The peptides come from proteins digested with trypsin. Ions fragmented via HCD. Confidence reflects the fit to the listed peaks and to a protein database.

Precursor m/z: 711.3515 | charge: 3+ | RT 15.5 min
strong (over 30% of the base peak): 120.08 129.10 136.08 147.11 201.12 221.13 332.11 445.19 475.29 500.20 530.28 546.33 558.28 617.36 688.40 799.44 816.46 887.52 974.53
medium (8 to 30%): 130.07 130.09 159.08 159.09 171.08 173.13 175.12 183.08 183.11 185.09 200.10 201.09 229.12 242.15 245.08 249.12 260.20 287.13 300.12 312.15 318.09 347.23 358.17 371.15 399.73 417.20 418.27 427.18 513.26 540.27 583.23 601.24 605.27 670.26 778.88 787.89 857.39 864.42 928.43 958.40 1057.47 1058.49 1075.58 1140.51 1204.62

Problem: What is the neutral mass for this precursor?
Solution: By the relation M = (m/z − 1.00728) × 3, M is 2131.033 Da.

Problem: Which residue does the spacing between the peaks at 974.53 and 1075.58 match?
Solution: Taking the difference yields 101.05, in agreement with threonine (T), residue mass 101.05.

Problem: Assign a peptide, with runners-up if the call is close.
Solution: LSEDLPSDAETSAQAAAGASLK, 0.99

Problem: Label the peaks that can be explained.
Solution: y1 147.11, y2 260.20, y3 347.23, y4 418.27, y5 475.29, y6 546.33, y7 617.36, y8 688.40, y9 816.46, y11 974.53, y12 1075.58, y13 1204.62, y17++ 787.89, b2 201.12, b4 445.19, b5 558.28, b8 857.39, b9 928.43, b10 1057.47, y1-H2O 129.10, y1-NH3 130.09, y9-NH3 799.44, y9-H2O++ 399.73, y17-H2O++ 778.88, b2-H2O 183.11, b3-H2O 312.15, b4-H2O 427.18, b5-H2O 540.27, b11-H2O 1140.51, a2 173.13, a4 417.20, a5 530.28, int SA 159.08, int AE-H2O 183.08, int PS 185.09, int AQ 200.10, int AE 201.09, int DL 229.12, int ED 245.08, int SAQ 287.13, int PSD 300.12, int SED 332.11, int PSDA 371.15, int PSDAE 500.20, int PSDAET 601.24